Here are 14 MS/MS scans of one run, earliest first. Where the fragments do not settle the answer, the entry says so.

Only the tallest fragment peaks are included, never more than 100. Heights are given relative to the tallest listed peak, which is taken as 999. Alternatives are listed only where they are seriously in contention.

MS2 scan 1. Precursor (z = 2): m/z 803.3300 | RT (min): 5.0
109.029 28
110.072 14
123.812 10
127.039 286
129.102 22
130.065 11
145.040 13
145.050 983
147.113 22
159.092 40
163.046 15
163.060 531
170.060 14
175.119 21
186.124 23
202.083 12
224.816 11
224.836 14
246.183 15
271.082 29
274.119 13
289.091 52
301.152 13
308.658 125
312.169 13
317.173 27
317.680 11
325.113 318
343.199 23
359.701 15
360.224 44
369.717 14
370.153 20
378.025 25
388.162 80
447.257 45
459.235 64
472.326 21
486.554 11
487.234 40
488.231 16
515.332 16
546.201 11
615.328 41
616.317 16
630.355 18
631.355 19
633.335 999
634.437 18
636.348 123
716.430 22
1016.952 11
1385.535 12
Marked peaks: none made
What it could be: none found

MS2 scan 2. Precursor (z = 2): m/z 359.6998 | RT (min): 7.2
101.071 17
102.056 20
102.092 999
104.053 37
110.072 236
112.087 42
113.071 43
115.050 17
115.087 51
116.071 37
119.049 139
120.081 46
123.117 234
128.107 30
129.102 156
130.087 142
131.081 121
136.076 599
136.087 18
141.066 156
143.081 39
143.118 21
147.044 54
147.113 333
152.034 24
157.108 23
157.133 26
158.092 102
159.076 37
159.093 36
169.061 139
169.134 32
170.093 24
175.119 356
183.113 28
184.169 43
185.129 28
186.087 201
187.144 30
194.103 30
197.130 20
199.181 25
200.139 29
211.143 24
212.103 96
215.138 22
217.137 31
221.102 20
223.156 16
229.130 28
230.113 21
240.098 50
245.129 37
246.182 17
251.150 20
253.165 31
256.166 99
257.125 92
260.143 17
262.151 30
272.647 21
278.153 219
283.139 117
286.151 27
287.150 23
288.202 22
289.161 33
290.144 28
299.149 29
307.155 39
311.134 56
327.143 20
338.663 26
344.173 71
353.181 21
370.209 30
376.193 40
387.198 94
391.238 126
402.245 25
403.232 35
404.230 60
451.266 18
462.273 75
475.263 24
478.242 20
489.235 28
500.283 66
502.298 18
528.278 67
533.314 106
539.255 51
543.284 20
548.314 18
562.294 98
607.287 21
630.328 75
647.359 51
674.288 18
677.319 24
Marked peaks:
y1 147.113
y2 278.153
y3 391.238
y4 462.273
y5 533.314
y6 647.359
b2 186.087
b3 257.125
y1-18 129.102
y1-17 130.087
y2-18 260.143
y6-17 630.328
b2-17 169.061
b3-17 240.098
b4-17 311.134
a2 158.092
a3 229.130
internal-AAL 256.166
internal-NAAL 370.209
immonium M 104.053
What it could be:
1. ANAALMK, probability 0.95
Backbone bonds with an ion: 6 of 6
Residues whose order the peaks leave open: none

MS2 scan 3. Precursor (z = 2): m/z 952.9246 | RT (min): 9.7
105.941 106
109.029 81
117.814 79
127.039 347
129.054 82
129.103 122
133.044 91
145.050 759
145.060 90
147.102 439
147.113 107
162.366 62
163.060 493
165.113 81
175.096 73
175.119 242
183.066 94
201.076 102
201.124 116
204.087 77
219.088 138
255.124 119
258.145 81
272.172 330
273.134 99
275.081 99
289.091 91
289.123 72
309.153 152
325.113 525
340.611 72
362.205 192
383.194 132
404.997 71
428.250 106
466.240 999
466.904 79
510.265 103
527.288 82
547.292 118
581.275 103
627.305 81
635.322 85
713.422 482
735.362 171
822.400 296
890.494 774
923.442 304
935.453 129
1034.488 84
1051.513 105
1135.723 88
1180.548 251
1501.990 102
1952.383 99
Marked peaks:
y1 147.113
y3 362.205
y5 547.292
y7 735.362
y8 822.400
y9 923.442
y10 1051.513
y11 1180.548
b2 201.124
y1-18 129.103
y2-17 258.145
y10-17 1034.488
immonium C(cam) 133.044
What it could be:
1. LSSNC[Carbamidomethyl]YEQTSTSGQSQK, probability 0.99
Backbone bonds with an ion: 9 of 16
Residues whose order the peaks leave open: L1-S2, S3-Y6, T11-S12, G13-Q14, S15-Q16

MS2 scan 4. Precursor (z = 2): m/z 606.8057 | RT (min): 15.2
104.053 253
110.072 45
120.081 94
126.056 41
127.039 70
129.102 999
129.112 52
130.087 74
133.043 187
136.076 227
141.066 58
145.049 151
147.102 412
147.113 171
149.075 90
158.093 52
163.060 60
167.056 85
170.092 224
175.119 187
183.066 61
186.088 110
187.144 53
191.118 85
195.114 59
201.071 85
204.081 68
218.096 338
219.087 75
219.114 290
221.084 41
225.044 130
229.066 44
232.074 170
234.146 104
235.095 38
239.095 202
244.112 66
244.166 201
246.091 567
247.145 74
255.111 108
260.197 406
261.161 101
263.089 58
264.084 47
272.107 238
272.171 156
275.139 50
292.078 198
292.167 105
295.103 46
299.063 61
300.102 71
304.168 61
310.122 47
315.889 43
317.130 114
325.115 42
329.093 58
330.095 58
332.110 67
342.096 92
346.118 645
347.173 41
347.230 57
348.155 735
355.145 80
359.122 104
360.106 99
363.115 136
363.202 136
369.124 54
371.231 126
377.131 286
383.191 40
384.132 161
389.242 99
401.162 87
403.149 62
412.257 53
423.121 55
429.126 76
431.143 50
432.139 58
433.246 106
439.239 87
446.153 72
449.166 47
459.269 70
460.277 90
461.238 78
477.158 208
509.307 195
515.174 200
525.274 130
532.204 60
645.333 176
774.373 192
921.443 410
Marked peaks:
y1 175.119
y5 459.269
y7 645.333
y8 774.373
y9 921.443
y10^2+ 525.274
b2 292.167
b3 439.239
y1-17 158.093
b2-17 275.139
immonium F 120.081
immonium Y 136.076
What it could be:
1. YKFEGEAAAAR, probability 0.90
Backbone bonds with an ion: 6 of 10
Residues whose order the peaks leave open: G5-E6

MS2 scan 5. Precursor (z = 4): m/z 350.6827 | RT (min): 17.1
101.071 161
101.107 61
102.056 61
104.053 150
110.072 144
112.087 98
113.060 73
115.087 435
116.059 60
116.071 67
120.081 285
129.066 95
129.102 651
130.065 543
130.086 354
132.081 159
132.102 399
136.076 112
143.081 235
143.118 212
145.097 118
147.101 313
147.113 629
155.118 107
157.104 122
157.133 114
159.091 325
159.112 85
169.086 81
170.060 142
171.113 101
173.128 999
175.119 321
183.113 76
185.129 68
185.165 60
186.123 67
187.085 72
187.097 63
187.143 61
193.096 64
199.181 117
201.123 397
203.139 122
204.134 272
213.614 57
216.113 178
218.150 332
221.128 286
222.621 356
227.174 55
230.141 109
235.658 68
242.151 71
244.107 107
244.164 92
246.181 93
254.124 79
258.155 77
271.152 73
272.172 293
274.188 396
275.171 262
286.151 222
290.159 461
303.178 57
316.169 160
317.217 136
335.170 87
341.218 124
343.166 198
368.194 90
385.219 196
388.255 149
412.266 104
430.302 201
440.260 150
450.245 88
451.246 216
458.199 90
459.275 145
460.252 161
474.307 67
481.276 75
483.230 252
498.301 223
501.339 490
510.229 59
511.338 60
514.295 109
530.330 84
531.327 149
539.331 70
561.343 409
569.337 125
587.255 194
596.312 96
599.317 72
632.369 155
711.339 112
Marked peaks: none made
What it could be: unidentified

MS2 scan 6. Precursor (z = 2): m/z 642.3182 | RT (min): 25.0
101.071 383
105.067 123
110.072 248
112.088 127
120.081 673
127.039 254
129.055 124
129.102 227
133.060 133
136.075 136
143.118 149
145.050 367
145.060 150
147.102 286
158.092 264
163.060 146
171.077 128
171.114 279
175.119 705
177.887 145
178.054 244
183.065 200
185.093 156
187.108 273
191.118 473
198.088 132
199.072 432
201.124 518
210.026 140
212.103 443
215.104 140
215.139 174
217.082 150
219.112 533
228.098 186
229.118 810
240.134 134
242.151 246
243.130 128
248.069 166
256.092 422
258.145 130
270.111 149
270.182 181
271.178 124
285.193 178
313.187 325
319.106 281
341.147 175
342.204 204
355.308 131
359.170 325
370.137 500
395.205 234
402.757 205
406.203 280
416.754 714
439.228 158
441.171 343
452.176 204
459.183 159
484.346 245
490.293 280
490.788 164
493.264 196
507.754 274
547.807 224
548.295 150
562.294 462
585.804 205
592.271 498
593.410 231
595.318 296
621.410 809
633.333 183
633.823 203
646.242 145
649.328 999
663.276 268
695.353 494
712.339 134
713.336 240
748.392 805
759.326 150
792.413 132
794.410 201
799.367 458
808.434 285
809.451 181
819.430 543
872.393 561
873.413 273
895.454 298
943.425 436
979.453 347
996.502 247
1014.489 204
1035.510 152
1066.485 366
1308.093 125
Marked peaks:
y1 175.119
y3 395.205
y5 595.318
y7 794.410
y8 895.454
y9 996.502
b2 217.082
y1-17 158.092
y6-17 649.328
y8-18^2+ 439.228
b2-18 199.072
b3-18 270.111
b8-17 759.326
b9-17 872.393
immonium Q 101.071
immonium R-17 112.088
immonium Y 136.075
What it could be:
1. DTATTQASLGYR, probability 0.85
Backbone bonds with an ion: 7 of 11
Residues whose order the peaks leave open: D1-T2, Q6-A7, S8-L9, G10-Y11
Probable second peptide in the scan: FASC[Carbamidomethyl]AVSGVSSGR/2 at m/z 642.80, with b2 219.112, y4 406.203, y6 562.294, y8 748.392, y9 819.430, y10 979.453, y11 1066.485

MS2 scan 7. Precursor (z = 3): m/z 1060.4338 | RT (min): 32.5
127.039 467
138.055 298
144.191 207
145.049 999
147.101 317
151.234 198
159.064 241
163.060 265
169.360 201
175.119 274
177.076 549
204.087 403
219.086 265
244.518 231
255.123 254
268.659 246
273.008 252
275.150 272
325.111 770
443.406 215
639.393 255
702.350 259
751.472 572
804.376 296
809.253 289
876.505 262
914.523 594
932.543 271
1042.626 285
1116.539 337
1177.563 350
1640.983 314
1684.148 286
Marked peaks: none made
What it could be: not identified

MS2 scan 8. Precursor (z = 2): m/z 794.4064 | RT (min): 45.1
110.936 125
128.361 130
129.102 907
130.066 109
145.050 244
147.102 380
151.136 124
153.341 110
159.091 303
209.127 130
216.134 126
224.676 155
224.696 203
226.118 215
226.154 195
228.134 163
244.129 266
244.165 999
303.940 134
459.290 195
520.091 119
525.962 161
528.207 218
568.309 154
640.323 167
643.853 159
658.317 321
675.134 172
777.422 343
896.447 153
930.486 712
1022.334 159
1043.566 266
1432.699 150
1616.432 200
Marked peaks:
y2 244.165
y4 459.290
y9 930.486
y10 1043.566
y12^2+ 643.853
b5 658.317
y1-18 129.102
y2-18 226.154
b4-17 528.207
immonium W 159.091
What it could be:
1. WDDKIGALDDSKPK, probability 0.90
Backbone bonds with an ion: 5 of 13
Residues whose order the peaks leave open: W1-D2, D3-K4, G6-D10, S11-K12, P13-K14

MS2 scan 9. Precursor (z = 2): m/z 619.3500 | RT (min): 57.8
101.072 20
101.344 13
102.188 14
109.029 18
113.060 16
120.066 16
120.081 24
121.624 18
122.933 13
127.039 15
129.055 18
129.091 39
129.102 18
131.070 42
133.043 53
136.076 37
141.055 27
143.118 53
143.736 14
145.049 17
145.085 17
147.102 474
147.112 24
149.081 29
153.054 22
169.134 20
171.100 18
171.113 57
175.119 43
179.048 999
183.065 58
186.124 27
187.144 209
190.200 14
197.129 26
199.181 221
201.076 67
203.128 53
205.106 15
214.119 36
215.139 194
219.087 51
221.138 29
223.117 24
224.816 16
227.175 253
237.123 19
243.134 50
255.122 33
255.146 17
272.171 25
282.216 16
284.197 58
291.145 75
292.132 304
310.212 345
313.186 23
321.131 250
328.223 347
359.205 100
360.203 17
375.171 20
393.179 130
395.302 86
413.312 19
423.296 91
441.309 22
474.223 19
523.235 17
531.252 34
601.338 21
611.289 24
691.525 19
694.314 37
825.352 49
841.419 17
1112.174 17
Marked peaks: none made
What it could be: unassigned

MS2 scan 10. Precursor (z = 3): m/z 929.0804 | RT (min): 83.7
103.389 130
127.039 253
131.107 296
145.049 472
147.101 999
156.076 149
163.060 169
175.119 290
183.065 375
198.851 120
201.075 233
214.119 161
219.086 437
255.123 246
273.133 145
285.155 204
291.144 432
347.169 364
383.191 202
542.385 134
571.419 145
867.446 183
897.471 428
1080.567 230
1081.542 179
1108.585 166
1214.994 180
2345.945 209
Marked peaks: none made
What it could be: no peptide assigned

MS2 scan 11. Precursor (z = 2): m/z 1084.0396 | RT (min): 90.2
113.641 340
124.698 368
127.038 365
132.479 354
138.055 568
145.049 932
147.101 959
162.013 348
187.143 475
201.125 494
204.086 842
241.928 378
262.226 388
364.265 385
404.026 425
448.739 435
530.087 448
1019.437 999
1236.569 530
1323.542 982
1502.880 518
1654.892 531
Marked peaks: none made
What it could be: unknown

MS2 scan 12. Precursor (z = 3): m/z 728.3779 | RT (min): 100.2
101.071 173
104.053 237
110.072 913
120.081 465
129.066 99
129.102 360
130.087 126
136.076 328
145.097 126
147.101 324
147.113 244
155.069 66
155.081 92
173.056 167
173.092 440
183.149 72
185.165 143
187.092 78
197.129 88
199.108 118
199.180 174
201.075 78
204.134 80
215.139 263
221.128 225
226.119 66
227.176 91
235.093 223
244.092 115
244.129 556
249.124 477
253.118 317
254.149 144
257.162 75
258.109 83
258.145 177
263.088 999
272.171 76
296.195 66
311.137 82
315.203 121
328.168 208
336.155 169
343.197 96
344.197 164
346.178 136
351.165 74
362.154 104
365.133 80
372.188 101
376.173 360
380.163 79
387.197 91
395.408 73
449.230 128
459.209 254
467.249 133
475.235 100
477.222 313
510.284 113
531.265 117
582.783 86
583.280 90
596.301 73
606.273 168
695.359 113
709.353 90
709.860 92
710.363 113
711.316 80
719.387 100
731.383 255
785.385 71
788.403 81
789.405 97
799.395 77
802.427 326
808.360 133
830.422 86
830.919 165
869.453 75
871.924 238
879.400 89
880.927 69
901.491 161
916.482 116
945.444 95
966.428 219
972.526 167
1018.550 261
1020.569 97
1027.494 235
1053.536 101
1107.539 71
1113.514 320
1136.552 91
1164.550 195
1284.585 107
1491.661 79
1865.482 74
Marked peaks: none made
What it could be: none found

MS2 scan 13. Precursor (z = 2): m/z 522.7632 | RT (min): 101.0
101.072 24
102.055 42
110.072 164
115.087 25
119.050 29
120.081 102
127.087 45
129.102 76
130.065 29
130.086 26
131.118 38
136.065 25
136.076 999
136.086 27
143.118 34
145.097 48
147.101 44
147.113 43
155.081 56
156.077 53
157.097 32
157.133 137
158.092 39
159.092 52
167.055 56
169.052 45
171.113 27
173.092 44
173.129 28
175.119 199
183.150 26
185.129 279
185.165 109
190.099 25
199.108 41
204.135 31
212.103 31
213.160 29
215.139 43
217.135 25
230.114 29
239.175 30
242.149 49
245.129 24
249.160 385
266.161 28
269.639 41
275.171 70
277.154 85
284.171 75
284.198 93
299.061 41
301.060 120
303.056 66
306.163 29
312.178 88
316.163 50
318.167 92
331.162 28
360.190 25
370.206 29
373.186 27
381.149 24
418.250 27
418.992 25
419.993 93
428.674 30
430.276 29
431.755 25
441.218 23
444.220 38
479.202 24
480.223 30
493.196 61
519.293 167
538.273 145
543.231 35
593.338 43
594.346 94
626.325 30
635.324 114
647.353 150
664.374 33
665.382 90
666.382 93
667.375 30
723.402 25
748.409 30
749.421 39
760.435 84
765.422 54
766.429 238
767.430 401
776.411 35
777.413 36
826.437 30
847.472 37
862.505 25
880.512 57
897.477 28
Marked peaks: none made
What it could be: unidentified

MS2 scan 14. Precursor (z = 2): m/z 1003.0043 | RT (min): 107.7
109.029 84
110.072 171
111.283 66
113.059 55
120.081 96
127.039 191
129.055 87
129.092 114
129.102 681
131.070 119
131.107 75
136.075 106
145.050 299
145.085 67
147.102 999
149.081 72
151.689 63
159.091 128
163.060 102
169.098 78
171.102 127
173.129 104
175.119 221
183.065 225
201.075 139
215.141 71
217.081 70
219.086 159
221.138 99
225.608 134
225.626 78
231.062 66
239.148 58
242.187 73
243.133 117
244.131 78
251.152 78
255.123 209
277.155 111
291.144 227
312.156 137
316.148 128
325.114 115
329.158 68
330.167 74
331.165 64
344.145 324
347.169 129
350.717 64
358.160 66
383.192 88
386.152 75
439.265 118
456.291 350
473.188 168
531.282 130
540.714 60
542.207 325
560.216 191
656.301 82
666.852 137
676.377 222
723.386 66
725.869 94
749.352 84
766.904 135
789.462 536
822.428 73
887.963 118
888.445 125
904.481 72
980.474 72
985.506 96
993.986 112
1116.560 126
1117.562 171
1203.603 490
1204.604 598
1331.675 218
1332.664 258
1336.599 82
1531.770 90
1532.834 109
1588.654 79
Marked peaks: none made
What it could be: no confident match

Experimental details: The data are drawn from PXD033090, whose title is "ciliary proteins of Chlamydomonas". Material from Chlamydomonas reinhardtii was analysed. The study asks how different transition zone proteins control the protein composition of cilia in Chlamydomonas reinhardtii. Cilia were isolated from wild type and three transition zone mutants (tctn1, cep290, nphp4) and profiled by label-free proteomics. enzyme=trypsin. MS2 spectra: HCD, acquired on Q Exactive HF.